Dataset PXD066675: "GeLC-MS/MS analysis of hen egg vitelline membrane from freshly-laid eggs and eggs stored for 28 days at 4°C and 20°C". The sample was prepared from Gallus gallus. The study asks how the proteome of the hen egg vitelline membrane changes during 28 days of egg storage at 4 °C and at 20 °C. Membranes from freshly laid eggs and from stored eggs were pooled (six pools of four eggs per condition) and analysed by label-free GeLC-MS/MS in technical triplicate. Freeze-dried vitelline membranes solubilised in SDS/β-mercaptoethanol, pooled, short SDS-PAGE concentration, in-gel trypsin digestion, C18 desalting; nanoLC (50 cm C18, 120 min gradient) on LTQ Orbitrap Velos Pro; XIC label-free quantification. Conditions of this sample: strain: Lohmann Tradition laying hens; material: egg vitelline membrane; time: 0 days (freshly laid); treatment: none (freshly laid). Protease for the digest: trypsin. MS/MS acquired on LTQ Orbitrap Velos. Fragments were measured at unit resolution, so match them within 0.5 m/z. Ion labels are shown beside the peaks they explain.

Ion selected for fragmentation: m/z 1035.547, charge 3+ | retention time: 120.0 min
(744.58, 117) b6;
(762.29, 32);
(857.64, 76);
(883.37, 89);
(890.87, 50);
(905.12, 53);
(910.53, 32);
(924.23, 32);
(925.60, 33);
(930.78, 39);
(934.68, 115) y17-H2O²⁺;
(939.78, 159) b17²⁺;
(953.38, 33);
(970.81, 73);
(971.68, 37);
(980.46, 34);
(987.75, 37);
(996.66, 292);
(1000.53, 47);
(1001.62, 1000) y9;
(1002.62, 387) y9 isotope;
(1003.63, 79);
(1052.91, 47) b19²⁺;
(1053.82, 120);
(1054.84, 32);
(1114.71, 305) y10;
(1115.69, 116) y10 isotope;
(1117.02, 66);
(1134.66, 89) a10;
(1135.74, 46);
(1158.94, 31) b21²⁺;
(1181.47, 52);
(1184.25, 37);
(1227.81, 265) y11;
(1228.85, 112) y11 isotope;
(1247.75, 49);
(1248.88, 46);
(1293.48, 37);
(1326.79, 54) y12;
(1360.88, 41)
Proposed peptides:
  M(ox)KILELPYASGDLSMLVLLPDEVSGLER (0.80)
  MKILELPYASGDLSM(ox)LVLLPDEVSGLER (0.10)